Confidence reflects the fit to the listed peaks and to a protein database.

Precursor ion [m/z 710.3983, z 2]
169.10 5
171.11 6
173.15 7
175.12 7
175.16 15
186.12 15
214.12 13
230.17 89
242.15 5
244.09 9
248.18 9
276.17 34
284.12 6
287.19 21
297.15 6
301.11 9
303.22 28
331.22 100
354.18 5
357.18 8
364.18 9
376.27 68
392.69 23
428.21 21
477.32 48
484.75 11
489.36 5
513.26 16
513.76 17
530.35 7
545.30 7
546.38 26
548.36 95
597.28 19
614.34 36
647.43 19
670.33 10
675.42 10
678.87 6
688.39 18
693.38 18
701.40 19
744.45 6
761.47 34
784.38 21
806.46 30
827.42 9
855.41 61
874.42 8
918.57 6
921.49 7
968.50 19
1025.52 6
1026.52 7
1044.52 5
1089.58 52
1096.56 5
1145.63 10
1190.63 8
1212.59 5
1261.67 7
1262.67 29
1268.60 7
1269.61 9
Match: [TMT6plex]-TPADMEGLK[TMT6plex] - very high
Mods: a TMT 6/10/11-plex tag on the N-terminus and a TMT 6/10/11-plex tag on K9
Chemical formula: C56[13C]8H108N12[15N]2O19S
Theoretical neutral mass: 1418.7845 Da
Precursor mass error: -1.7 ppm
Bond coverage: 7 of 8
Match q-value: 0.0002
Precursor neutral mass: 1418.782 Da
Ion assignments: 331.22 is b1, 230.17 is tag ion, 376.27 is y1, 1089.58 is y8, 614.34 is b4, 806.46 is y5, 303.22 is a1, 546.38 is y3, 701.40 is prec-H2O++, 675.42 is y4, 874.42 is b6, 545.30 is y8++, 921.49 is y6, 1026.52 is b8-H2O, 284.12 is internal PAD, 1044.52 is b8, 489.36 is y2

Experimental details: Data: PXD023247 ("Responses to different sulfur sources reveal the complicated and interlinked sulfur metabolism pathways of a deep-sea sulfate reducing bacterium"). Material from Oceanidesulfovibrio marinus was analysed. Recorded for this sample: run type: fraction series; strain: CS1; material: cells. Digestion protease: trypsin. The mass spectrometer used was Q Exactive Plus, with HCD as the fragmentation method.